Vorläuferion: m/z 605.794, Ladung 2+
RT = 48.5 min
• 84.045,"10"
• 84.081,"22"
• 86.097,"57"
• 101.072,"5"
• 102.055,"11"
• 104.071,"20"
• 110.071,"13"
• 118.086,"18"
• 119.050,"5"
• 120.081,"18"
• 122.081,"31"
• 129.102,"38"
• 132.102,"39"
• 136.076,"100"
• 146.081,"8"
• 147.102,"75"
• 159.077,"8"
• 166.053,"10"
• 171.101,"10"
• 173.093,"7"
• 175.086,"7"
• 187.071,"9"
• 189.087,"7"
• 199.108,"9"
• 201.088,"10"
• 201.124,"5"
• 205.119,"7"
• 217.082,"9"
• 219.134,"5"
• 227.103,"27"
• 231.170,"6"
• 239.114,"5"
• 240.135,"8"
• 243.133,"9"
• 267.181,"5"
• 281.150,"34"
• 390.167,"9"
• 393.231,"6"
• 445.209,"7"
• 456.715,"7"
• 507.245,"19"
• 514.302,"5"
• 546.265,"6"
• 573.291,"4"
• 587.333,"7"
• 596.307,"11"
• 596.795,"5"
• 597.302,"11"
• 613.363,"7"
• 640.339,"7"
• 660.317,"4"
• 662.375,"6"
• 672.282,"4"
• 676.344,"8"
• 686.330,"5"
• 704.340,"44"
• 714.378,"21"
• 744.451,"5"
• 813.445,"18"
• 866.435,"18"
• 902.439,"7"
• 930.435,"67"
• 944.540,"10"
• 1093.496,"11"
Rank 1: REIM[Oxidation]GTPEYV
Reliability: 0.90
Elemental formula: C52H83N13O18S | Monoisotopic mass: 1209.5700 Da | Share of listed intensity explained: 44% | Source protein: Serine/threonine-protein kinase 17A (STK17A, Q9UEE5) | Organism: Homo sapiens | Stretches of unproven order: R1-M4, G5-T6, P7-E8
Peaks accounted for: 118.086 y1, 281.150 y2, 507.245 y4, 546.265 b4, 704.340 b6, 930.435 b8, 1093.496 b9, 640.339 b6-CH4SO, 686.330 b6-H2O, 866.435 b8-CH4SO, 456.715 b8-H2O++, 676.344 a6, 902.439 a8, 390.167 int. EIM[Oxidation], 84.045 imm(E-H2O), 86.097 imm(L/I), 102.055 imm(E), 136.076 imm(Y)

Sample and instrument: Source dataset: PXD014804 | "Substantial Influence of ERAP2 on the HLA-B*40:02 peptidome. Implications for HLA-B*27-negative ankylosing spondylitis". In terms of species, the sample is from Homo sapiens. The sample: strain: HMy2.C1R transfected with HLA-B*40:02; material: B lymphoblastoid cells; extract: HLA class I-bound peptides (W6/32 immunoaffinity, acid elution). Enzyme field: none; sample not digested. Peptides were fragmented with HCD and the spectra were recorded on Q Exactive.